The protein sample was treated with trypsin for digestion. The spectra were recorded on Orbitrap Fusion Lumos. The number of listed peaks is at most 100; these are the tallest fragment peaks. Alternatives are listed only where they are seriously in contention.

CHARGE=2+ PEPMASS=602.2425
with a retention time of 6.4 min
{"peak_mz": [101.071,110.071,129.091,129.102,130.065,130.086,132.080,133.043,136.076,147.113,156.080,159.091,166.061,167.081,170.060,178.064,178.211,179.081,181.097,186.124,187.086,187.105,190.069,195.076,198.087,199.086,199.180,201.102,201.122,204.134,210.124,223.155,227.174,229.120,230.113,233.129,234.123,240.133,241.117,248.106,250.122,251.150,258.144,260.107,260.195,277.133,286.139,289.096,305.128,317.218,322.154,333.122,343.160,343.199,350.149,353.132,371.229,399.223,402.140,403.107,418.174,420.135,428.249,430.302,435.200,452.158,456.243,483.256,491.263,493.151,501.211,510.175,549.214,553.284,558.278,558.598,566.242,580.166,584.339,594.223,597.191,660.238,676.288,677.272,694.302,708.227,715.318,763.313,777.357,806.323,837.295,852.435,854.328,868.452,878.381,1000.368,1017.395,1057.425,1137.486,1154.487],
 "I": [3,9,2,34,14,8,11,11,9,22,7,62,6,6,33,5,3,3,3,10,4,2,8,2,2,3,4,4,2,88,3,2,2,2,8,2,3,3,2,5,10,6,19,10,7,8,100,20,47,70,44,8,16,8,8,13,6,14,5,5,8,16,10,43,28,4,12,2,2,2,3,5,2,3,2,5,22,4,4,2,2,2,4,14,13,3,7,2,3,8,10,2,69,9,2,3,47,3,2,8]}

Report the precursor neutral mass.
Result 1202.470 Da; calc: (m/z − 1.00728) × 2.

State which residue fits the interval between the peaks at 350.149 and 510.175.
With a residue mass of 160.031, cysteine (C) with carbamidomethylation matches the gap of 160.026.

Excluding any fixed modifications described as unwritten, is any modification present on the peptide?
Yes, record carbamidomethylation on C3 and carbamidomethylation on C6.

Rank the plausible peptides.
WYC[Carbamidomethyl]QMC[Carbamidomethyl]QK
Confidence in the match: high, 99%

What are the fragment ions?
101.071 → imm. Q
129.102 → y1-H2O
130.086 → y1-NH3
133.043 → imm. C(cam)
136.076 → imm. Y
147.113 → y1
159.091 → imm. W
258.144 → y2-NH3
322.154 → a2
350.149 → b2
418.174 → y3-NH3
420.135 → C[Carbamidomethyl]QM internal
435.200 → y3
452.158 → YC[Carbamidomethyl]Q internal
510.175 → b3
549.214 → y4-NH3
566.242 → y4
580.166 → C[Carbamidomethyl]QMC[Carbamidomethyl] internal
677.272 → y5-NH3
694.302 → y5
837.295 → y6-NH3
854.328 → y6
1000.368 → y7-NH3
1017.395 → y7

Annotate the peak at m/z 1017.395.
For m/z 1017.395, the assignment is y7: the last 7 residues (YCQMCQK), charge 1+.

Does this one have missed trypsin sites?
None present.

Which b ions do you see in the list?
b2 and b3.

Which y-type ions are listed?
y1, y3, y4, y5, y6 and y7.